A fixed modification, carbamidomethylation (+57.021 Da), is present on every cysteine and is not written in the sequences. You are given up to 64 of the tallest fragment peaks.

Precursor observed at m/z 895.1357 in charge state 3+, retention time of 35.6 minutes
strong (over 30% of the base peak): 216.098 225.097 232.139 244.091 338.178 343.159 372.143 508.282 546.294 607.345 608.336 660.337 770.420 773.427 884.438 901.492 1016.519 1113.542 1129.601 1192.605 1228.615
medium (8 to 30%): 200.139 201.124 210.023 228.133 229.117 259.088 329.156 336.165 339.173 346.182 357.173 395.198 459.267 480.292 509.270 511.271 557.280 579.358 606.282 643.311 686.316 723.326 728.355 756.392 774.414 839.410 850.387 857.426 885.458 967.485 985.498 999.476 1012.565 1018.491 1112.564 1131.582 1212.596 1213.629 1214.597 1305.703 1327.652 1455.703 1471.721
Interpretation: SHIGLVYSQQVNEVLDQLNSLNGR
Probability: 99%
Chemical formula: C115H187N35O39 | Precursor mass error: +4.7 ppm | Bond coverage: 19 of 23 | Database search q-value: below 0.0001 | From protein: MAP kinase-activating death domain protein (Madd, Q80U28) | Organism: Mus musculus | Order not shown by the fragments: S1-H2, S8-Q9, N12-E13, G23-R24
Annotated peaks: {"1016.519": "y_9", "1129.601": "y_10", "660.337": "y_6", "901.492": "y_8", "607.345": "b_6", "225.097": "b_2", "1113.542": "b_10", "773.427": "y_7", "244.091": "int. NE", "770.420": "b_7", "546.294": "y_5", "884.438": "y_8-NH3", "508.282": "b_5", "343.159": "int. VNE", "232.139": "y_2", "216.098": "int. SQ", "338.178": "b_3", "1471.721": "y_13", "395.198": "b_4", "643.311": "y_6-NH3", "999.476": "y_9-NH3", "346.182": "y_3", "985.498": "b_9", "229.117": "int. EV", "480.292": "a_5", "1112.564": "y_10-NH3", "967.485": "b_9-H2O", "728.355": "b_13++", "329.156": "y_3-NH3", "200.139": "int. QV-CO", "579.358": "a_6", "357.173": "int. LDQ", "756.392": "y_7-NH3", "228.133": "int. QV", "1455.703": "b_13", "557.280": "b_10++", "459.267": "y_4"}

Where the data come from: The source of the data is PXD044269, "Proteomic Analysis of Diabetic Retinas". The biological source of the sample is Mus musculus. Experimental condition: strain: C57BL/6J; material: retina; extract: global proteome (no glycan enrichment). Digestion enzyme: trypsin. For these measurements the instrument was LTQ Orbitrap Velos and fragmentation was done by HCD.